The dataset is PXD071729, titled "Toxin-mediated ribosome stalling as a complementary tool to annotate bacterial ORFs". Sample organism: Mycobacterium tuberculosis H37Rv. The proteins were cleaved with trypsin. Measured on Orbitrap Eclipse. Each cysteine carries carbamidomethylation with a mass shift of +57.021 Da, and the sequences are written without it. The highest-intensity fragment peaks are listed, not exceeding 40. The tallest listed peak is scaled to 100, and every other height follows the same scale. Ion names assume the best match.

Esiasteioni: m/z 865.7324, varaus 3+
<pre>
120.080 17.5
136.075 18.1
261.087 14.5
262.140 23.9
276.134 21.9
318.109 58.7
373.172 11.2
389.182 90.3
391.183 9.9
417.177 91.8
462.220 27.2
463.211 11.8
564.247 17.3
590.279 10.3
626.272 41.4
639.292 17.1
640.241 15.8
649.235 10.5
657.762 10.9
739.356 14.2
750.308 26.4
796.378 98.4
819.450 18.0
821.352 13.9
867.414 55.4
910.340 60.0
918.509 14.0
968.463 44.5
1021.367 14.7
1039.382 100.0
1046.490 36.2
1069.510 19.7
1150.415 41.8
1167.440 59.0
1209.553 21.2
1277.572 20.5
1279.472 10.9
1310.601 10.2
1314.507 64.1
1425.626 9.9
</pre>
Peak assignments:
ion	m/z
y3+	463.211
y4+	626.272
y5+	739.356
y6+	796.378
y7+	867.414
y8+	968.463
y9+	1069.510
b10+	1046.490
b11+	1209.553
b12+	1310.601
b13+	1425.626
imm(F)	120.080
imm(Y)	136.075
Best candidate: AGTERPFTGEYTDTTTAGIYQCR, high
Mods: only the fixed ones; Precursor error: +1.8 ppm; Matched intensity: 31%; Bonds covered: 11 of 22; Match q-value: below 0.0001; Protein's organism: Mycobacterium tuberculosis; Stretches of unproven order: A1-E10, Q21-R23